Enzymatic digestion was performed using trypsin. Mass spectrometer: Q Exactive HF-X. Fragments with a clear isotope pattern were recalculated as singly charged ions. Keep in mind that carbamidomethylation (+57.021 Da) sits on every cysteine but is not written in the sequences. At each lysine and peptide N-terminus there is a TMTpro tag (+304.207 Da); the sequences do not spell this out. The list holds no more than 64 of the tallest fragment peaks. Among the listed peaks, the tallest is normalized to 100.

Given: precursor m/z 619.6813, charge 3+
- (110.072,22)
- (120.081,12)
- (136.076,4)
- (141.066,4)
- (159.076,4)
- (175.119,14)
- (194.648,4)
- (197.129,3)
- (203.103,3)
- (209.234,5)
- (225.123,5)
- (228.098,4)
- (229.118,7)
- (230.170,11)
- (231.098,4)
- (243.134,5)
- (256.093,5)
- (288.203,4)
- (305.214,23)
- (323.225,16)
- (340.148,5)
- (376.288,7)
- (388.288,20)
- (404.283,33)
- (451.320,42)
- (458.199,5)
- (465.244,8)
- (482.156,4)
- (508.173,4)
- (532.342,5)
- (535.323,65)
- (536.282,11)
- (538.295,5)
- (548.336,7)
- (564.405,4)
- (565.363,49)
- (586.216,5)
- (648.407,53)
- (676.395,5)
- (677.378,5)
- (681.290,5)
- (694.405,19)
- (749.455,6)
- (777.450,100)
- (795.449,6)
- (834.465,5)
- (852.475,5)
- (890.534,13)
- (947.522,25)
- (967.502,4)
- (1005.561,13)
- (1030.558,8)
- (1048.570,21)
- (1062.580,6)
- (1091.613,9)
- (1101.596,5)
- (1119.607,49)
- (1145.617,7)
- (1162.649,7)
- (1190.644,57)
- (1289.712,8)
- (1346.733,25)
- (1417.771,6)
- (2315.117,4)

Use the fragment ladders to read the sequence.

The precursor's neutral mass is 1856.022 Da, given m/z 619.6813 and charge 3+.

y-ion series, C-terminus onward, starting at 19.018 (water plus a proton):
y1 451.320: +432.302 = K(+304.21)
y2 565.363: +114.043 = N
y3 694.405: +129.042 = E
y4 795.449: +101.044 = T
y5 852.475: +57.026 = G
y6 967.502: +115.027 = D
MH+ exceeds the last y ion by 889.53, corresponding to an open gap

Stepping through the b ions from the N-terminus, beginning from a proton (1.007):
b1 404.283: +403.276 = V with the terminal +304.21
b2 535.323: +131.040 = M
b3 648.407: +113.084 = L/I
b4 777.450: +129.043 = E
b5 890.534: +113.084 = L/I
b6 1005.561: +115.027 = D
b7 1062.580: +57.019 = G

Match: VMIELDGTENK, calculated mass 1856.021 Da. These steps cannot tell L from I.

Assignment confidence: 99%
Matched peaks:
- 777.45: b4+
- 535.32: b2+
- 648.41: b3+
- 565.36: y2+
- 451.32: y1+
- 404.28: b1+
- 305.21: whole tag
- 694.41: y3+
- 1005.56: b6+
- 890.53: b5+
- 1145.62: b8-H2O+
- 548.34: y2-NH3+
- 376.29: a1+
- 229.12: int. LD
- 749.46: a4+
- 795.45: y4+
- 1062.58: b7+
- 676.40: y3-H2O+
- 852.48: y5+
- 677.38: y3-NH3+
- 243.13: int. IE
- 834.47: y5-H2O+
- 225.12: int. IE-H2O
- 141.07: int. GT-H2O
- 967.50: y6+
- 159.08: int. GT
- 231.10: int. TE
- 203.10: int. TE-CO